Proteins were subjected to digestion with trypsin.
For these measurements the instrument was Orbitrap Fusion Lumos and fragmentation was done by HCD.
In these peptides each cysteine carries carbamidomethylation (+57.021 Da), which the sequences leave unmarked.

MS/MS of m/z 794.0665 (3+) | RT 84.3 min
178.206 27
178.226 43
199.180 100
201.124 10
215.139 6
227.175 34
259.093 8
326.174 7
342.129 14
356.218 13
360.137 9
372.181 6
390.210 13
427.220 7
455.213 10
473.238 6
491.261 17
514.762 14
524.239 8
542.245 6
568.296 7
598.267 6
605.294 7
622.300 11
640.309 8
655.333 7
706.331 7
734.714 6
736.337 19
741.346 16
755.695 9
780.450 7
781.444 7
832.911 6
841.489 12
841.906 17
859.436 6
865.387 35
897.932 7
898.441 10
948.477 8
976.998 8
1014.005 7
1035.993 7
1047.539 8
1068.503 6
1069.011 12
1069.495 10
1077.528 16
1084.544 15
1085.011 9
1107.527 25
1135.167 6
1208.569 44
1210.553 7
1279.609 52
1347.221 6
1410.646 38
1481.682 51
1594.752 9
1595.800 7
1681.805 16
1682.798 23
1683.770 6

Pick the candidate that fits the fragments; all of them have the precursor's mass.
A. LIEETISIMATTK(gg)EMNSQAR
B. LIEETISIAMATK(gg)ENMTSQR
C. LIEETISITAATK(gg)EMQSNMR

LIEETISIAMATK(gg)ENMTSQR, labeled B.

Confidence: 99%
Labelled peaks:
390.210,y3
491.261,y4
622.300,y5
736.337,y6
865.387,y7
1107.527,y8
1208.569,y9
1279.609,y10
640.309,y10++
1410.646,y11
1481.682,y12
741.346,y12++
1594.752,y13
1681.805,y14
897.932,y15++
948.477,y16++
1077.528,y18++
227.175,b2
356.218,b3
473.238,y4-H2O
1068.503,y18-H2O++
1069.011,y18-NH3++
568.296,b5-H2O
199.180,a2
201.124,IS internal
215.139,TI internal
259.093,EE internal
898.441,y15++ isotope
1682.798,y14 isotope